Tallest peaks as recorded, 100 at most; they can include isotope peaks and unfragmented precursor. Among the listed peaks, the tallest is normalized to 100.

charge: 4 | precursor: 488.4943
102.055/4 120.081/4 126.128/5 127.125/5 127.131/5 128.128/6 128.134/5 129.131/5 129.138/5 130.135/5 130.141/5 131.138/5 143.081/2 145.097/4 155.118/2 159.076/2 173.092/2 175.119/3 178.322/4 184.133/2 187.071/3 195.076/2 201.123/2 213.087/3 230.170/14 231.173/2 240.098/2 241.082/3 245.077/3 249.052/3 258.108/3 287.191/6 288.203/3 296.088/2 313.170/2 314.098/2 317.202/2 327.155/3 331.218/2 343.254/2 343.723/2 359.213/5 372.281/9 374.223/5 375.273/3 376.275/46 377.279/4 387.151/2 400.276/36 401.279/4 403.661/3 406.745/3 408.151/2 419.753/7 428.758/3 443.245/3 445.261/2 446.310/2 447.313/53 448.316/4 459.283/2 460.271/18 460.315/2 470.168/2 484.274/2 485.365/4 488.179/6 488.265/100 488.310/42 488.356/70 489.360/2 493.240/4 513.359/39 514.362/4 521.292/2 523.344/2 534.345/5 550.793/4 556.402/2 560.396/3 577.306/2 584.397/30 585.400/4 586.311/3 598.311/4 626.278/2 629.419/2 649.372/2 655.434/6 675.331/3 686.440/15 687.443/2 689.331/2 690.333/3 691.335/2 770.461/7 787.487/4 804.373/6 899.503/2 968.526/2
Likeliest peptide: (tmt)-GILAADES(ph)TGS(ph)IAK(tmt) (highly likely, 95%)
Molecular formula: C72[13C]8H139N17[15N]2O32P2 | Precursor error: -1.9 ppm | Explained intensity: 50% | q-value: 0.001 | Observed mass: 1949.948 Da | Residues whose order the peaks leave open: S8-S11
Peak annotations:
102.055: imm(E)
126.128: reporter
127.125: reporter
127.131: reporter
128.128: reporter
128.134: reporter
129.131: reporter
129.138: reporter
130.135: reporter
130.141: reporter
131.138: reporter
143.081: internal AA
159.076: internal TG
187.071: internal AD
230.170: whole tag
231.173: whole tag isotope
245.077: internal DE
258.108: internal AAD
287.191: b1+
343.723: y5-H3PO4++
372.281: a2+
376.275: y1+
377.279: y1+ isotope
387.151: internal AADE
400.276: b2+
401.279: b2+ isotope
447.313: y2+
448.316: y2+ isotope
485.365: a3+
513.359: b3+
514.362: b3+ isotope
556.402: a4+
560.396: y3+
584.397: b4+
585.400: b4+ isotope
629.419: y4-H3PO4+
655.434: b5+
686.440: y5-H3PO4+
687.443: y5-H3PO4+ isotope
770.461: b6+
787.487: y6-H3PO4+
899.503: b7+
968.526: b8-H3PO4+

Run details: The origin of the sample is Mus musculus. Sample conditions: strain: C57BL/6J; material: quadriceps muscle; extract: TiO2 phosphopeptide enrichment (acetyl-lysine flow-through); sex: female; mixed groups: young, aged, aged + Corylin, pooled reference. The peptides result from digestion with trypsin. Mass spectrometer used: Orbitrap Fusion Lumos.